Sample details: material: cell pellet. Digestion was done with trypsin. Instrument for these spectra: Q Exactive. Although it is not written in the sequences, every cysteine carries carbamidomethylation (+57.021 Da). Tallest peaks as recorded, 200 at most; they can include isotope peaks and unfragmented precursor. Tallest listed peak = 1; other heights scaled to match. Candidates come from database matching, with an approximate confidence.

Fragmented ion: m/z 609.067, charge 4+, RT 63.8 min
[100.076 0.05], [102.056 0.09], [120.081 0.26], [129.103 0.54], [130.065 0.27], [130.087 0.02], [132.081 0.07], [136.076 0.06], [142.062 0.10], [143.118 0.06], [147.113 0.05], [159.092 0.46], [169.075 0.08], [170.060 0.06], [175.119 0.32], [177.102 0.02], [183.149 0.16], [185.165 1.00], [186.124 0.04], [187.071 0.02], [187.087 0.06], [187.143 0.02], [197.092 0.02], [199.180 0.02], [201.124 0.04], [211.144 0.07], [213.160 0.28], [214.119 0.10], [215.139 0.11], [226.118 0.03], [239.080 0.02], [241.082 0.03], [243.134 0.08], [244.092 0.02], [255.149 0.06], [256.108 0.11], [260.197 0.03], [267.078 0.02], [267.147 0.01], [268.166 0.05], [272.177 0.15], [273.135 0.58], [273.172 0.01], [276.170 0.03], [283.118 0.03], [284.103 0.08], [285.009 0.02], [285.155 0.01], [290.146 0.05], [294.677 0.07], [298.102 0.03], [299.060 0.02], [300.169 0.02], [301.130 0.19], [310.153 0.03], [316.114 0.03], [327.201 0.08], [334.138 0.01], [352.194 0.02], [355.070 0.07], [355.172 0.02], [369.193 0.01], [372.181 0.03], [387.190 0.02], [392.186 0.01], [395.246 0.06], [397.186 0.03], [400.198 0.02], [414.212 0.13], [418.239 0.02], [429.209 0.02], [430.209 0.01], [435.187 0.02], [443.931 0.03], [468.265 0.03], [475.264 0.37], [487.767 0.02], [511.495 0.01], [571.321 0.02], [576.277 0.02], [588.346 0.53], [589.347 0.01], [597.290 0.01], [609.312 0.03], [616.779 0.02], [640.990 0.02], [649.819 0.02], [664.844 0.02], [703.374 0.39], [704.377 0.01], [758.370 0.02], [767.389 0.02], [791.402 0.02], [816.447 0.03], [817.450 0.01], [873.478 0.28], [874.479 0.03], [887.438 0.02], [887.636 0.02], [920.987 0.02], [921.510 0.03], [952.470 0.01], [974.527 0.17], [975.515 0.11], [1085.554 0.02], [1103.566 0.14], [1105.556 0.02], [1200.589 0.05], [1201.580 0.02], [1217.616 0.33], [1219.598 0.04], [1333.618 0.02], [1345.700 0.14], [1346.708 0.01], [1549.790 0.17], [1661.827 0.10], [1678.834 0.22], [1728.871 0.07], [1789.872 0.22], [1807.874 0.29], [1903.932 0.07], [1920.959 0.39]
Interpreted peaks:
- 102.056: immonium E
- 120.081: immonium F
- 159.092: y4+++
- 175.119: y1
- 185.165: a2
- 186.124: GK internal
- 187.071: EG internal
- 213.160: b2
- 214.119: VN internal
- 215.139: LE-CO internal
- 243.134: LE internal
- 244.092: NE internal
- 272.177: WL-CO internal
- 273.135: NW-CO internal
- 276.170: FK internal
- 290.146: y2
- 294.677: y5++
- 298.102: EEG-H2O internal
- 300.169: WL internal
- 301.130: NW internal
- 316.114: EEG internal
- 327.201: b3
- 334.138: EGF internal
- 352.194: y6++
- 387.190: TGID internal
- 400.198: VNW internal
- 414.212: NWL internal
- 418.239: y3
- 429.209: WLE internal
- 430.209: WLE internal isotope
- 475.264: y4
- 487.767: y9++
- 571.321: y5-NH3
- 588.346: y5
- 589.347: y5 isotope
- 640.990: y17+++
- 664.844: y12-NH3++
- 703.374: y6
- 704.377: y6 isotope
- 816.447: y7
- 817.450: y7 isotope
- 873.478: y8
- 874.479: y8 isotope
- 952.470: y17-NH3++
- 974.527: y9
- 1085.554: y10-H2O
- 1103.566: y10
- 1200.589: y11-NH3
- 1217.616: y11
- 1345.700: y12
- 1346.708: y12 isotope
- 1549.790: y14
- 1661.827: y15-NH3
- 1678.834: y15
- 1789.872: y16-H2O
- 1807.874: y16
- 1903.932: y17-NH3
- 1920.959: y17
Candidate: IVNWLEEGFKNETGIDLGKDR
Chance of being right: 99%
Other contenders: nothing close
PTMs: none
Molecular formula: C108H169N29O35
Calculated mass: 2432.2336 Da
Intensity explained: 73%
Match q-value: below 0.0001
Precursor neutral mass: 2432.239 Da
Stretches of unproven order: I1-V2, G8-F9